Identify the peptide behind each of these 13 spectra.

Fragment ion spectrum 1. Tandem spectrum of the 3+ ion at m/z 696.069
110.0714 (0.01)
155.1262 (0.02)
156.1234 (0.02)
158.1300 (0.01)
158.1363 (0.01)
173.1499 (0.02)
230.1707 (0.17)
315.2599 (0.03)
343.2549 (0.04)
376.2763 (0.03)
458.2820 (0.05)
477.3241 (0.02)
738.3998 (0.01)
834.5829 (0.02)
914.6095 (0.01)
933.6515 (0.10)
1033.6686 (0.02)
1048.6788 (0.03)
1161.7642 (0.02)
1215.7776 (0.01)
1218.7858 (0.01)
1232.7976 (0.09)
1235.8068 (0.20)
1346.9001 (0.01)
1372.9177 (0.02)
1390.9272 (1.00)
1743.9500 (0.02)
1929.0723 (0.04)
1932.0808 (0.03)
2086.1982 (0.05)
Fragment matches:
  376.2763 y1
  1743.9500 y10
  343.2549 b1
  738.3998 b4
  315.2599 a1
  2086.1982 precursor
  110.0714 Imm-H
  230.1707 tag ion
Best match: (+229.16)-LHEEINMK(+229.16)EQK(+229.16), 90%

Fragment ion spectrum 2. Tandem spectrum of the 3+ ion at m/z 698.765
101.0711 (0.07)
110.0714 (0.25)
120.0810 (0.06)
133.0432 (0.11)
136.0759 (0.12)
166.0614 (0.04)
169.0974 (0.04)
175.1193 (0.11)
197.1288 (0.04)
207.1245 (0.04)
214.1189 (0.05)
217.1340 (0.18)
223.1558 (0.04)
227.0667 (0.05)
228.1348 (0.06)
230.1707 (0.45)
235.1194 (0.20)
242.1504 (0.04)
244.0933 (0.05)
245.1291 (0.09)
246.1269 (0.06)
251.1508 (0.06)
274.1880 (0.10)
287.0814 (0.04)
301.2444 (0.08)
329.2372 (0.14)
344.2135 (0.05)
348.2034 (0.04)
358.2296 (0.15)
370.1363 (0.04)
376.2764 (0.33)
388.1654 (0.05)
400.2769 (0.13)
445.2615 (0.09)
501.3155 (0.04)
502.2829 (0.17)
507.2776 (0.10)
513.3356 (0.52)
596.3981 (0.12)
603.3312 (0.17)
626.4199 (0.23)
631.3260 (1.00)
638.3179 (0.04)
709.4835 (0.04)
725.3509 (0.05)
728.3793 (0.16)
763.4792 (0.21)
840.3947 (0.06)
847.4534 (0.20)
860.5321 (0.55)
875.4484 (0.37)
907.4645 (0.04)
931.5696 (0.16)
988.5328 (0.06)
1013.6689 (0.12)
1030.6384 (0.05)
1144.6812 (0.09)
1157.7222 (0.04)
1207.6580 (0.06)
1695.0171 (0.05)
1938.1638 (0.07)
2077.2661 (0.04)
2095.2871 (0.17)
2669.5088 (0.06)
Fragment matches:
  175.1193 y1
  1013.6689 y7
  1157.7222 y9
  1695.0171 y14
  329.2372 b1
  400.2769 b2
  596.3981 b4
  709.4835 b5
  301.2444 a1
  230.1707 tag ion
Best match: (+229.16)-VAPVINNGSPTILGK(+229.16)R, 90%

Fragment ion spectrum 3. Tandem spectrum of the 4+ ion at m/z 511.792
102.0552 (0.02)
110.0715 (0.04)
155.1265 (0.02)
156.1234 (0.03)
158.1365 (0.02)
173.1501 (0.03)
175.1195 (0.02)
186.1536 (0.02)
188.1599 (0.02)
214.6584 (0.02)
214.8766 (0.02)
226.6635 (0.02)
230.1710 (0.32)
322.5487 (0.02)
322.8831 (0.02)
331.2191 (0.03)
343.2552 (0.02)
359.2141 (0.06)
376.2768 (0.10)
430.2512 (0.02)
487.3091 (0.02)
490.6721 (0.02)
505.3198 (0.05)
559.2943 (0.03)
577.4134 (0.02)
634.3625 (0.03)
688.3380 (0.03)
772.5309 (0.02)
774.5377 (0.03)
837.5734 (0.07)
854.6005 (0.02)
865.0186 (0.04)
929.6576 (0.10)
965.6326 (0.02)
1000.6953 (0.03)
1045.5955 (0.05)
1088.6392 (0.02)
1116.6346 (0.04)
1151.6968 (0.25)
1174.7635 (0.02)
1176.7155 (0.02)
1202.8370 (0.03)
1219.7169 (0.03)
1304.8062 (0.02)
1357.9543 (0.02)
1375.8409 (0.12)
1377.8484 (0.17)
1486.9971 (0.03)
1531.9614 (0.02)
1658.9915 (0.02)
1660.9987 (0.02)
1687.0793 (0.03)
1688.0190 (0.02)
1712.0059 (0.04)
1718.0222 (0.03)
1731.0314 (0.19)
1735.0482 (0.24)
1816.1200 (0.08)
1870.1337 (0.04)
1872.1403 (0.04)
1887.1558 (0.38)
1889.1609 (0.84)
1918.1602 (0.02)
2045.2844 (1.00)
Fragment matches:
  376.2768 y1
  505.3198 y2
  634.3625 y3
  343.2552 b1
  837.5734 b3
  965.6326 b4
  322.5487 b4(3+)
  1151.6968 b6
  487.3091 y2-H2O
  102.0552 Imm-E
  110.0715 Imm-H
  230.1710 tag ion
  322.8831 b4(3+) isotope
Best match: (+229.16)-LHK(+229.16)QADMQEEK(+229.16), 90%

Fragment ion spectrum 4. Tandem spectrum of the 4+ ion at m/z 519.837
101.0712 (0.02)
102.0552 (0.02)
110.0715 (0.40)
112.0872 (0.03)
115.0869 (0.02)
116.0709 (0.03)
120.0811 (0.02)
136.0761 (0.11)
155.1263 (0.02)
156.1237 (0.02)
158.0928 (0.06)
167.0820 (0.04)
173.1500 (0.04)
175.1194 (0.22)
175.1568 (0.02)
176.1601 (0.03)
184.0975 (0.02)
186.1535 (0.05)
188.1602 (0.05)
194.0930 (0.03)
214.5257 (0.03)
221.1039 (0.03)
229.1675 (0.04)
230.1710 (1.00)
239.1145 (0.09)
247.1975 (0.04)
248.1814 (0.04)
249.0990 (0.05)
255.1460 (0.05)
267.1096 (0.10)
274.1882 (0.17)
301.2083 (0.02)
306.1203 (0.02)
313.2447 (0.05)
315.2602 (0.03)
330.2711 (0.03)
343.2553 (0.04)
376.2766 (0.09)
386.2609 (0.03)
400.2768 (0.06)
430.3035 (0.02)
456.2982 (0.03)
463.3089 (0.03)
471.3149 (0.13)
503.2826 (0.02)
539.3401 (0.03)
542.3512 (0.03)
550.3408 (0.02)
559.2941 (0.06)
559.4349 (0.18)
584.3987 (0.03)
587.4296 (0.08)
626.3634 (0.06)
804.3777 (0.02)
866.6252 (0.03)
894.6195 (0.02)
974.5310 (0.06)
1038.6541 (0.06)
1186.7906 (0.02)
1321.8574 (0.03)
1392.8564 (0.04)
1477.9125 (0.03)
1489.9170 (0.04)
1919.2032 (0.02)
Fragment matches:
  175.1194 y1
  626.3634 y6
  1392.8564 y11
  1489.9170 y12
  587.4296 b1
  894.6195 b4
  158.0928 y1-NH3
  255.1460 y2-NH3
  559.4349 a1
  866.6252 a4
  101.0712 Imm-Q
  112.0872 Imm-R-NH3
  230.1710 tag ion
Best match: (+229.16)-K(+229.16)PPLAQK(+229.16)PSVAPR, 90%

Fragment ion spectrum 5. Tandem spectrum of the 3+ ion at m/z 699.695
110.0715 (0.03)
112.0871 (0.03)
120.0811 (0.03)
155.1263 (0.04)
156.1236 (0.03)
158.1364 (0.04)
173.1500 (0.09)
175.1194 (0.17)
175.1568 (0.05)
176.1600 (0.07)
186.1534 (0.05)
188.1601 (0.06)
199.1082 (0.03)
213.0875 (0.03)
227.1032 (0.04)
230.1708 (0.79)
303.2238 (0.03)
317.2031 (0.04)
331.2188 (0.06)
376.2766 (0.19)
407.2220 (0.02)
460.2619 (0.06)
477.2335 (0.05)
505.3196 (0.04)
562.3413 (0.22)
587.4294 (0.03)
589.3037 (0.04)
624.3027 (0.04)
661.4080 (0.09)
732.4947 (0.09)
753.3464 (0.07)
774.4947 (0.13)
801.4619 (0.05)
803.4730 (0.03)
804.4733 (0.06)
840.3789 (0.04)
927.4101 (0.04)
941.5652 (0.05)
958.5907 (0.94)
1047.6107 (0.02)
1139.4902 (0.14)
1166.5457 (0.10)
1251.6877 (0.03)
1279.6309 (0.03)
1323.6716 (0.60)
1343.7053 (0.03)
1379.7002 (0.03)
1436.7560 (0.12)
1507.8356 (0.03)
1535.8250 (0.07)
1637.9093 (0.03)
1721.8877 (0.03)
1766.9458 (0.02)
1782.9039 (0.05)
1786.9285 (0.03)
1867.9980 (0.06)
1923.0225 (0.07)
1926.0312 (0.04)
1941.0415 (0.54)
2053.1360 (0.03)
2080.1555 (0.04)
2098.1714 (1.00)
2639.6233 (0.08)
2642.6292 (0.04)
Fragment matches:
  175.1194 y1
  732.4947 y4
  958.5907 y6
  317.2031 b1
  477.2335 b2
  624.3027 b3
  753.3464 b4
  840.3789 b5
  927.4101 b6
  1139.4902 b8
  941.5652 y6-NH3
  112.0871 Imm-R-NH3
  120.0811 Imm-F
  230.1708 tag ion
Best match: (+229.16)-SC(+57.02)FESSPDPELK(+229.16)SR, 99%

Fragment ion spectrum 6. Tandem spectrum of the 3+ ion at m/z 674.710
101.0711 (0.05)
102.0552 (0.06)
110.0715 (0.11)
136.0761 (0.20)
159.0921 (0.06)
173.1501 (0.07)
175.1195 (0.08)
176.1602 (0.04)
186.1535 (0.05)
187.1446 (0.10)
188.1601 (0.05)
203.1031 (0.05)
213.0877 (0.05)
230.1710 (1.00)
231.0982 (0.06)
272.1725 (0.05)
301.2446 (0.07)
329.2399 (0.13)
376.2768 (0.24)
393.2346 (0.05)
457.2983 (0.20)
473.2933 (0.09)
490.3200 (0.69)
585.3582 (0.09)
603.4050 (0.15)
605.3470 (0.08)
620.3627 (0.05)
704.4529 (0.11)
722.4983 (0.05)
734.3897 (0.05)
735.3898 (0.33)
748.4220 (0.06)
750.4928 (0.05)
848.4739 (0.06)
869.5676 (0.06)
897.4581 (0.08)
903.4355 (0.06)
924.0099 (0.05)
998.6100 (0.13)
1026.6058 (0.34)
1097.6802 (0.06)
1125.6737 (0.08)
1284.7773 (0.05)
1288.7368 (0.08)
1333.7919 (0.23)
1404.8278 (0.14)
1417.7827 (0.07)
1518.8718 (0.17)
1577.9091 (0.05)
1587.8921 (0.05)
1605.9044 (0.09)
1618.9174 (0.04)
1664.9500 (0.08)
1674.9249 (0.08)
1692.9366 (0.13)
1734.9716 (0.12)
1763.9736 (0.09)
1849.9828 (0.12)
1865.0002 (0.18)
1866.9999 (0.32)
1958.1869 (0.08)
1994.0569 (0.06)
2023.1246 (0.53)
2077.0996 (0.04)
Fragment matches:
  605.3470 y3
  734.3897 y4
  897.4581 y5
  393.2346 b1
  750.4928 b2
  1026.6058 b4
  1125.6737 b5
  1288.7368 b6
  1417.7827 b7
  722.4983 a2
  869.5676 a3
  998.6100 a4
  1097.6802 a5
  102.0552 Imm-E
  136.0761 Imm-Y
  230.1710 tag ion
Best match: (+229.16)-YK(+229.16)FEVYEK(+229.16)ND, 90%

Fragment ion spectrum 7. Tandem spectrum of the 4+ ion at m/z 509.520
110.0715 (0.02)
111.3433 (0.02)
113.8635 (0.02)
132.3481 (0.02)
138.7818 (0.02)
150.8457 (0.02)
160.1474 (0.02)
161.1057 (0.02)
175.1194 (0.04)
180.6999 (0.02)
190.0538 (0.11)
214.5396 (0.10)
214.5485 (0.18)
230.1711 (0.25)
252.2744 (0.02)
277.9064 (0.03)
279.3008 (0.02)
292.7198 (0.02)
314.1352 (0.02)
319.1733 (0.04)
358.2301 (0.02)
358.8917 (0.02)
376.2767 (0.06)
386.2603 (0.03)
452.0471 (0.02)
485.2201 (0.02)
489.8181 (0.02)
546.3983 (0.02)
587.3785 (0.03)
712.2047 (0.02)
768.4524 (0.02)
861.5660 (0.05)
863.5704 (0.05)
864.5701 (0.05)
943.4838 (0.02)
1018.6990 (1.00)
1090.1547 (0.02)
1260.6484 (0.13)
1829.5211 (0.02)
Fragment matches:
  175.1194 y1
  319.1733 y3
  1260.6484 y12
  190.0538 b1
  230.1711 tag ion
Best match: (+42.01)-M(+15.99)EVK(+229.16)PPPGRPQPDSGR, 90%

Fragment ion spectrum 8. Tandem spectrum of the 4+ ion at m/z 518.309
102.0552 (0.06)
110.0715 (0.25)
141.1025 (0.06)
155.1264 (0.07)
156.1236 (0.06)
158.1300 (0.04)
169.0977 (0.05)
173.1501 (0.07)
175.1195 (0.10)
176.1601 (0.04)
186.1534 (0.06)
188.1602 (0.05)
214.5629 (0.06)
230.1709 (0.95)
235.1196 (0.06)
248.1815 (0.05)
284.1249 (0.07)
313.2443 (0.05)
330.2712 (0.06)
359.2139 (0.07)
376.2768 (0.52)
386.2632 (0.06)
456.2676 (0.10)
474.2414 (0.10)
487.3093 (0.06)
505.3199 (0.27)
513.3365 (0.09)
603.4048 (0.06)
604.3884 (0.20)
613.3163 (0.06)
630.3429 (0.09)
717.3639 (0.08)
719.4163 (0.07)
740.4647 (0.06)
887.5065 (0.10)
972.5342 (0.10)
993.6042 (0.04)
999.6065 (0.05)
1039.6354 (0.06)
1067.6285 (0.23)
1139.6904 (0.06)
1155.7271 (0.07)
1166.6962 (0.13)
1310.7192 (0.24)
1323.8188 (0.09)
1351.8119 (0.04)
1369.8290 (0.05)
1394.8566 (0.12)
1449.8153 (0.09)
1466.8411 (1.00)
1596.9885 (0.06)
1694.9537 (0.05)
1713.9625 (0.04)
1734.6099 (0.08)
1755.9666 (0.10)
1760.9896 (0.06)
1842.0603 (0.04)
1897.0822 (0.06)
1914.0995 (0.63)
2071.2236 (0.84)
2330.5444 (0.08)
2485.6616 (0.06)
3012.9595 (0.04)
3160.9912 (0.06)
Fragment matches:
  376.2768 y1
  505.3199 y2
  604.3884 y3
  719.4163 y4
  887.5065 y6
  1596.9885 y10
  359.2139 b1
  474.2414 b2
  630.3429 b3
  1351.8119 b8
  1466.8411 b9
  1694.9537 b11
  487.3093 y2-H2O
  613.3163 b3-NH3
  1067.6285 b5-NH3
  1166.6962 b6-NH3
  1449.8153 b9-NH3
  1323.8188 a8
  284.1249 internal PAD
  102.0552 Imm-E
  230.1709 tag ion
Best match: (+229.16)-EDRPK(+229.16)VPADVEK(+229.16), 99%

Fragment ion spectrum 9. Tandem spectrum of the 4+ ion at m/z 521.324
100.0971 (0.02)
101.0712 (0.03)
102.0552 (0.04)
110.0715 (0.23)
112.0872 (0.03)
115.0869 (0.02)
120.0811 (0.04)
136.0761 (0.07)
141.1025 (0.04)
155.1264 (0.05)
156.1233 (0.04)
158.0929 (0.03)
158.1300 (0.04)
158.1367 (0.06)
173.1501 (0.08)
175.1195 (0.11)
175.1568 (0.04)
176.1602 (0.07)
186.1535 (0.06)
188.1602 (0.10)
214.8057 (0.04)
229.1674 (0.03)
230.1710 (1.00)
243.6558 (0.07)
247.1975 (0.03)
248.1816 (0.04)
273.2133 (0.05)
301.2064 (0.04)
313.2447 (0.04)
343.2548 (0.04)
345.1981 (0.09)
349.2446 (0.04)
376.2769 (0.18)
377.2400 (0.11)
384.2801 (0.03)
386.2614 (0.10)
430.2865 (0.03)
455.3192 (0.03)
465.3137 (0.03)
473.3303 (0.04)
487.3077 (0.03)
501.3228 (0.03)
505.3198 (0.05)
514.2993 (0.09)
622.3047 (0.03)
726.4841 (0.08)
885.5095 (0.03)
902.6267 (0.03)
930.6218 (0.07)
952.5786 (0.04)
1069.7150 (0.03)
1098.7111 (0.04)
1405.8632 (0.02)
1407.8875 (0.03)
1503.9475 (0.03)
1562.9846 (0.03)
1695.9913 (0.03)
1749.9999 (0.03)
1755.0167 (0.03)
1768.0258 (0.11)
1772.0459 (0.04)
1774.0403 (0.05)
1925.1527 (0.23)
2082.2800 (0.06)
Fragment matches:
  376.2769 y1
  505.3198 y2
  345.1981 b1
  622.3047 b3
  487.3077 y2-H2O
  2082.2800 precursor
  101.0712 Imm-Q
  102.0552 Imm-E
  136.0761 Imm-Y
  230.1710 tag ion
Best match: (+229.16)-DYNQK(+229.16)LK(+229.16)EK(+229.16), 90%

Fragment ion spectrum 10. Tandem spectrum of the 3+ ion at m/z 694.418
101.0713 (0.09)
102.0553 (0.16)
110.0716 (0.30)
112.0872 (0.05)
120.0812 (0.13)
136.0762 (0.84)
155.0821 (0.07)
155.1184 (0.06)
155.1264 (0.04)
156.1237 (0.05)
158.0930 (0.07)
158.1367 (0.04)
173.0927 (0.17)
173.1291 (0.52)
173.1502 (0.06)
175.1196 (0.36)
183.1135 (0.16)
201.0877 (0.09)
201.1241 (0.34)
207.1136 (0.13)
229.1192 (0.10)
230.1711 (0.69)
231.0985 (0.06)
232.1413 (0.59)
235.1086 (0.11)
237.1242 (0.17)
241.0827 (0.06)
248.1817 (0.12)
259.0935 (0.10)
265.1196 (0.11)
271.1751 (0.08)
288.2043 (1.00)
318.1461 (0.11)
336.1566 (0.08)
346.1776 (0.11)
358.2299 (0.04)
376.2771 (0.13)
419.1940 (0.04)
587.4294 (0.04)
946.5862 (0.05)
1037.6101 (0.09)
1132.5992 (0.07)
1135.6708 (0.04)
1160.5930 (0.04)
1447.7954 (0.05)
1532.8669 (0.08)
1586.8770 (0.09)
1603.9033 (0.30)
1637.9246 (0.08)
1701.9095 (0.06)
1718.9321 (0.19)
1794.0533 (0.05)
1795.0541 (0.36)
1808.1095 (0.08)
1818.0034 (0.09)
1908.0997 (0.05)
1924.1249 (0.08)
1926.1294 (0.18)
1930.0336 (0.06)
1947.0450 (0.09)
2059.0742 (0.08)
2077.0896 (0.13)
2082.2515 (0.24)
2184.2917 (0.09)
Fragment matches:
  175.1196 y1
  288.2043 y2
  1135.6708 y7
  587.4294 b1
  946.5862 b4
  1794.0533 b9
  158.0930 y1-NH3
  271.1751 y2-NH3
  102.0553 Imm-E
  112.0872 Imm-R-NH3
  120.0812 Imm-F
  230.1711 tag ion
Best match: (+229.16)-K(+229.16)IMDEFK(+229.16)VDIR, 90%

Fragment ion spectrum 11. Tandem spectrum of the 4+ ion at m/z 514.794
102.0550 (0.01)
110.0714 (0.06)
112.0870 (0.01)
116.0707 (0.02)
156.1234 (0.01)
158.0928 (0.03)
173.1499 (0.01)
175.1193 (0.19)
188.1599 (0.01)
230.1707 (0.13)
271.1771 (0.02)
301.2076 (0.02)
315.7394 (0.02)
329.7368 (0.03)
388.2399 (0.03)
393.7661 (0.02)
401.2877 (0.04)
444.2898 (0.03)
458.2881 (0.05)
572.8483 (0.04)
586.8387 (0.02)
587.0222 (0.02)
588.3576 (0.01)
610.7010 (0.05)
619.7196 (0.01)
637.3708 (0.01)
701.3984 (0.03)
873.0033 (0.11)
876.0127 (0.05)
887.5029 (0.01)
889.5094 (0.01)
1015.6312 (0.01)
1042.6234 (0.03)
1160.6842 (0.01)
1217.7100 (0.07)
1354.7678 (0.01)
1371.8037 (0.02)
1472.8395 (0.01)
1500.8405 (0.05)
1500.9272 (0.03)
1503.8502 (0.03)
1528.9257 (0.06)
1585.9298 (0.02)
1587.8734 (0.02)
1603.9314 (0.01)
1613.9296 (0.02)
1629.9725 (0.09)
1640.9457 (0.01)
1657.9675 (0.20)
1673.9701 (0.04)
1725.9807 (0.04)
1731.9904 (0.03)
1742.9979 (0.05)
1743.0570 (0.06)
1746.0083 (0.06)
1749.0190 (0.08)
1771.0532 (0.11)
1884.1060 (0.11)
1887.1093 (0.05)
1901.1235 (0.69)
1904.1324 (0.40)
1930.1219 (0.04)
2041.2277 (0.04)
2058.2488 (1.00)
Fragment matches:
  175.1193 y1
  1160.6842 y8
  1217.7100 y9
  1354.7678 y10
  388.2399 b2
  588.3576 b4
  158.0928 y1-NH3
  102.0550 Imm-E
  110.0714 Imm-H
  112.0870 Imm-R-NH3
  230.1707 tag ion
Best match: (+229.16)-SAISNHGSK(+229.16)IEGLER, 90%

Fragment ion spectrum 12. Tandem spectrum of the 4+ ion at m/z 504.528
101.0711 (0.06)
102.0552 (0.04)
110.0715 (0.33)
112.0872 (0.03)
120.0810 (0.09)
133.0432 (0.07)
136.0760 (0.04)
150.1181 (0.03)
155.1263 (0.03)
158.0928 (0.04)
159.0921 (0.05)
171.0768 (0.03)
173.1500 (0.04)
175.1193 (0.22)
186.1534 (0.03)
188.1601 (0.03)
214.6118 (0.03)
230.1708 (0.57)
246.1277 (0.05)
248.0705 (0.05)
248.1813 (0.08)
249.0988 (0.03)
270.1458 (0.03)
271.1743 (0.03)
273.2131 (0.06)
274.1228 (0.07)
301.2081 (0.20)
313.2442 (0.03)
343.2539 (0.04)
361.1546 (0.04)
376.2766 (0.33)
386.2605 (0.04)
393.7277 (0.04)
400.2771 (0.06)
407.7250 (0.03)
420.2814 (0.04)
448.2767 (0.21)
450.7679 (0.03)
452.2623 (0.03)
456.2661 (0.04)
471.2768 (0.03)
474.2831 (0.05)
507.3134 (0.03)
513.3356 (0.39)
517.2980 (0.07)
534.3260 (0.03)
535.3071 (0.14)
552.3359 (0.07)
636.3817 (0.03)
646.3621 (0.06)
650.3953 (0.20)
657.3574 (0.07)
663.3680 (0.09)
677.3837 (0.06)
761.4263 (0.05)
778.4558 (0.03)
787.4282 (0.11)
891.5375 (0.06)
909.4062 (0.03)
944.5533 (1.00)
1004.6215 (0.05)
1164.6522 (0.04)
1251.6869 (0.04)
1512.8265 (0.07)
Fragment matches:
  376.2766 y1
  513.3356 y2
  650.3953 y3
  778.4558 y4
  891.5375 y5
  1004.6215 y6
  1164.6522 y7
  1251.6869 y8
  301.2081 b1
  448.2767 b2
  535.3071 b3
  663.3680 b4
  761.4263 y4-NH3
  517.2980 b3-H2O
  273.2131 a1
  420.2814 a2
  507.3134 a3
  361.1546 internal SC(+57.02)L
  101.0711 Imm-Q
  110.0715 Imm-H
  120.0810 Imm-F
  133.0432 Imm-C(cam)
  230.1708 tag ion
Best match: (+229.16)-AFSQTSC(+57.02)LIQHHK(+229.16), 99%

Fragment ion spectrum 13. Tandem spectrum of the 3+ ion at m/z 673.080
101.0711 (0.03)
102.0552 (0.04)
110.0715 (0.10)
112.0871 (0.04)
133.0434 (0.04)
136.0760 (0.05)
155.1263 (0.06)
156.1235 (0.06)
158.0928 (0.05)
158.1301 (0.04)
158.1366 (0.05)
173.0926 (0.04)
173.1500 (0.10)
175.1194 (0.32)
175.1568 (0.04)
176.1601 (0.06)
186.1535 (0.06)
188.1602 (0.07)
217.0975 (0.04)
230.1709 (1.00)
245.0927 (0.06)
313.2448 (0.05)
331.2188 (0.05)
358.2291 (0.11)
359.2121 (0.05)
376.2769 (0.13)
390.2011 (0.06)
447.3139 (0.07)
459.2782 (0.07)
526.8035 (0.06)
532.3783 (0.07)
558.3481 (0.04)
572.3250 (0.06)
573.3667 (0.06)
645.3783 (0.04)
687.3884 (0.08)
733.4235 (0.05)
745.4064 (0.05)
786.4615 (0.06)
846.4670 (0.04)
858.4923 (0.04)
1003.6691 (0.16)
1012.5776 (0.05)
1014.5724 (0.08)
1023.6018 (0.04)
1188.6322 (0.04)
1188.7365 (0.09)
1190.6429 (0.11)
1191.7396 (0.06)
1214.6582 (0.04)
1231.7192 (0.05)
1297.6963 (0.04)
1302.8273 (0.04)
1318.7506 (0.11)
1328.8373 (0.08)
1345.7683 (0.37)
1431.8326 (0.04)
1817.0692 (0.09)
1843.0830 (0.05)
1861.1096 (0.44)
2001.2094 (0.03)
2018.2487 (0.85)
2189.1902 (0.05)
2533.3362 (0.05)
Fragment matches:
  376.2769 y1
  447.3139 y2
  1003.6691 y5
  358.2291 b1
  459.2782 b2
  558.3481 b3
  687.3884 b4
  786.4615 b5
  1014.5724 b7
  101.0711 Imm-Q
  102.0552 Imm-E
  230.1709 tag ion
Best match: (+229.16)-QTVEVLDK(+229.16)AQAK(+229.16), 90%

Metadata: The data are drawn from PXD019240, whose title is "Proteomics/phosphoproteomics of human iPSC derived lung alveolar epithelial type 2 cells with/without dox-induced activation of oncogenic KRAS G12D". Origin (species): Homo sapiens. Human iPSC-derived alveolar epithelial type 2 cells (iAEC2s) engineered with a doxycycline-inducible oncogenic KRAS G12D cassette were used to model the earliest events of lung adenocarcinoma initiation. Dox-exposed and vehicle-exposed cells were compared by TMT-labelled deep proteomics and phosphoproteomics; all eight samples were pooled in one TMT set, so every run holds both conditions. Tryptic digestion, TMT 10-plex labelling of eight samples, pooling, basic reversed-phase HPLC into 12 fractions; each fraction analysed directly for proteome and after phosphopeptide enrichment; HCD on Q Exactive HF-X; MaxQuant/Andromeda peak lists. Protein cleavage by trypsin. MS/MS acquired on Q Exactive HF-X. Processing: isotope clusters collapsed and converted to charge 1; other peaks left as measured.